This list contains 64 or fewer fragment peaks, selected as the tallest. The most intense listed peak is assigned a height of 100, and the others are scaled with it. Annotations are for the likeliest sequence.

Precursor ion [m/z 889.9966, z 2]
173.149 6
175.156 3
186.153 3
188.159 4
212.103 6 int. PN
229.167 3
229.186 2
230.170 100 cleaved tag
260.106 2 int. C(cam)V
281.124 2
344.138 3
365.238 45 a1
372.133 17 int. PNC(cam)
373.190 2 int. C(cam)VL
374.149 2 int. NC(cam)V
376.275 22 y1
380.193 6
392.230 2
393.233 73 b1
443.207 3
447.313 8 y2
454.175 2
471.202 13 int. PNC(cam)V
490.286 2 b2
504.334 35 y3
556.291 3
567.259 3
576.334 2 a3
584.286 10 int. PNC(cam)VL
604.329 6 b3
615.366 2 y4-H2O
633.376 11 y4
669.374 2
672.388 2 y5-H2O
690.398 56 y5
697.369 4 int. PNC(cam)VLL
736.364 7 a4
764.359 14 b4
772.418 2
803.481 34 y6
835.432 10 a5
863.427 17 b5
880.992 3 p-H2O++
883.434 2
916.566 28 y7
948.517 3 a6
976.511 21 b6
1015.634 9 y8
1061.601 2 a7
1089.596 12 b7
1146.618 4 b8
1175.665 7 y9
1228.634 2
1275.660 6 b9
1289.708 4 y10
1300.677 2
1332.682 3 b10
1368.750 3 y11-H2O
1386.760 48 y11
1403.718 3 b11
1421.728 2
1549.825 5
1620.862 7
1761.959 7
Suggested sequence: (tmt)-YPNC(cam)VLLGEGAK(tmt)
Probability correct: 0.99
Share of listed intensity explained: 90%
Cleavages seen: 11 of 11
Protein's organism: Staphylococcus aureus
Residues whose order the peaks leave open: none

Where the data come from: The origin of the sample is Staphylococcus aureus. Experimental condition: tmt mix: ticagrelor doses and temperatures (2D thermal proteome profiling). The protein sample was treated with trypsin for digestion. The measurements were made on Q Exactive.